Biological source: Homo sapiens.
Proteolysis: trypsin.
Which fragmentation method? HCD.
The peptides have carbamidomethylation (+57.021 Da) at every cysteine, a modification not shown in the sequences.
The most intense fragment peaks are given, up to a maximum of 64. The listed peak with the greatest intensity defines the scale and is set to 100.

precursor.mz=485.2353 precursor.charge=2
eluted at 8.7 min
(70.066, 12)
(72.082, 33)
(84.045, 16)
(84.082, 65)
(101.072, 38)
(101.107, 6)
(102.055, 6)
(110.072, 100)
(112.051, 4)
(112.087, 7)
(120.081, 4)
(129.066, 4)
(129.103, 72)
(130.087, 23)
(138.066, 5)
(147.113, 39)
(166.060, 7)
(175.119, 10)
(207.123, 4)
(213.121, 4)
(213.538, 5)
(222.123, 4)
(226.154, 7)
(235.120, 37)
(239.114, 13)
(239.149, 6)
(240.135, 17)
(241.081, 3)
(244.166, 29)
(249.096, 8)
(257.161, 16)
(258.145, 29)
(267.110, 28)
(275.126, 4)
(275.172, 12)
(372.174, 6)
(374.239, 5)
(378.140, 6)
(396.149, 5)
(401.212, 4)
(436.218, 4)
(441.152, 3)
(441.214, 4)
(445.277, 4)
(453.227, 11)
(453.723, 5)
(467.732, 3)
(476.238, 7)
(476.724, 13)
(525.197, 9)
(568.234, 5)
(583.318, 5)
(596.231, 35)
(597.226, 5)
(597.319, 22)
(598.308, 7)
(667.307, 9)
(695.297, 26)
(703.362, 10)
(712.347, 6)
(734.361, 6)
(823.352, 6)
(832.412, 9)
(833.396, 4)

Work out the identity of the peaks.
- 72.082: immonium V
- 84.045: immonium E-H2O
- 84.082: immonium K-NH3
- 101.072: immonium Q
- 101.107: immonium K
- 102.055: immonium E
- 110.072: immonium H
- 129.103: y1-H2O+
- 130.087: y1-NH3+
- 147.113: y1+
- 239.114: a2+
- 249.096: b2-H2O+
- 257.161: y2-H2O+
- 258.145: y2-NH3+
- 267.110: b2+
- 275.172: y2+
- 374.239: y3+
- 378.140: b3-H2O+
- 396.149: b3+
- 445.277: y4+
- 476.238: precursor-H2O++
- 476.724: precursor-NH3++
- 525.197: b4+
- 568.234: a5+
- 596.231: b5+
- 667.307: a6+
- 695.297: b6+
- 703.362: y6+
- 823.352: b7+
- 832.412: y7+

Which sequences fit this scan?
HEEEAVQK
Confidence: 99%

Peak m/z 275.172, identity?
m/z 275.172 is assigned as y2+, that is, the last 2 residues (QK), charge 1+.

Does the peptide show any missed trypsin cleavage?
Zero missed sites.